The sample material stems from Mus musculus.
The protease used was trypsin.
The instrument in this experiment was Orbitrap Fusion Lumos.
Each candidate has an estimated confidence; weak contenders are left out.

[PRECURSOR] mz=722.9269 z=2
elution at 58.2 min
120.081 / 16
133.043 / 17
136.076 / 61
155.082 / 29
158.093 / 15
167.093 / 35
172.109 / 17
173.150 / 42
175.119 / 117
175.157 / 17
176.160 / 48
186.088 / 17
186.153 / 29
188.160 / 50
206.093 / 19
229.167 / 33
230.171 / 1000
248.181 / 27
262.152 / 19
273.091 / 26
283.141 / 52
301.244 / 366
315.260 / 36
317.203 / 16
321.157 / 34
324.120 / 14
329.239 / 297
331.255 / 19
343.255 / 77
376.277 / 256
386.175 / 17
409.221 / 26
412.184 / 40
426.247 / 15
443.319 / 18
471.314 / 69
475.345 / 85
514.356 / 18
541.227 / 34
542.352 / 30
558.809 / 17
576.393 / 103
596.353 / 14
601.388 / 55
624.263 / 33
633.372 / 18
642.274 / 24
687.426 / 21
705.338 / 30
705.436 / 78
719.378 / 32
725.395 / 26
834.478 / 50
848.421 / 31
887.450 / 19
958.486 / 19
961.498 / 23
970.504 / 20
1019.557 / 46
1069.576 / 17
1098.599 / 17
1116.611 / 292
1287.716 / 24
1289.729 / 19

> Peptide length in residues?
Length: 9 residues.

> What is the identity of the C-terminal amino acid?
K (lysine).

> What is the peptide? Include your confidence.
[+229.1629]-VPGQEETVK[+229.1629]
Match probability: 99%

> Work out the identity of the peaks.
whole tag at 230.171, internal PGQ at 283.141, a1 at 301.244, b1 at 329.239, y1 at 376.277, internal PGQE at 412.184, y2 at 475.345, internal PGQEE at 541.227, y8 2+ at 558.809, y3 at 576.393, internal PGQEET at 642.274, y4-H2O at 687.426, y4 at 705.436, y5 at 834.478, b7 at 970.504, y7 at 1019.557, b8 at 1069.576, y8-H2O at 1098.599, y8 at 1116.611

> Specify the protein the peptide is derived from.
Ubiquitin carboxyl-terminal hydrolase 9X (Usp9x, P70398), residues 321 to 329.

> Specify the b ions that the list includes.
b1, b7 and b8.

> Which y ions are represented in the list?
y1, y2, y3, y4, y5, y7 and y8.